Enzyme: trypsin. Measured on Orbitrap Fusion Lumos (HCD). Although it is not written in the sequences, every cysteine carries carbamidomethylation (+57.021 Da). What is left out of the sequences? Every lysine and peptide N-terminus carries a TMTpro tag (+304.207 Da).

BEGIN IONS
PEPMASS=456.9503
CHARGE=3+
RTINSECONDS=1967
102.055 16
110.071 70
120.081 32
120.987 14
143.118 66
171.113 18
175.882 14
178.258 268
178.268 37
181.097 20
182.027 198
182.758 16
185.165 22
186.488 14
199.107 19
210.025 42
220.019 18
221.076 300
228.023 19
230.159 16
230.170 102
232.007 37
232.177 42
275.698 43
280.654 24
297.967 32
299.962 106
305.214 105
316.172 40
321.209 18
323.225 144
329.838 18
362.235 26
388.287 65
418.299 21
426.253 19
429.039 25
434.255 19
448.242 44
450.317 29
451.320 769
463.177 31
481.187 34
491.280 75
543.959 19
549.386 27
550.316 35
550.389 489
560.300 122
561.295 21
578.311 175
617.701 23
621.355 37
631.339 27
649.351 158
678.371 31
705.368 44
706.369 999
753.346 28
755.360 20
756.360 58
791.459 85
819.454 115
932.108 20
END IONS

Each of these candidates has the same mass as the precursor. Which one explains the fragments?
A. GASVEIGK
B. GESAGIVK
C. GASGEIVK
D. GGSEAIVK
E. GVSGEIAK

Selected: B, GESAGIVK. Compare the matched b and y ions: 2 for A, 9 for B, 6 for C, 6 for D and 2 for E.

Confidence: very strong
Assigned peaks: 102.055 = E immonium; 143.118 = int GI-CO; 171.113 = int GI; 275.698 = y2 2+; 305.214 = whole tag; 362.235 = b1; 451.320 = y1; 491.280 = b2; 550.316 = a3; 550.389 = y2; 560.300 = b3-H2O; 578.311 = b3; 621.355 = a4; 631.339 = b4-H2O; 649.351 = b4; 678.371 = a5; 706.369 = b5; 791.459 = a6; 819.454 = b6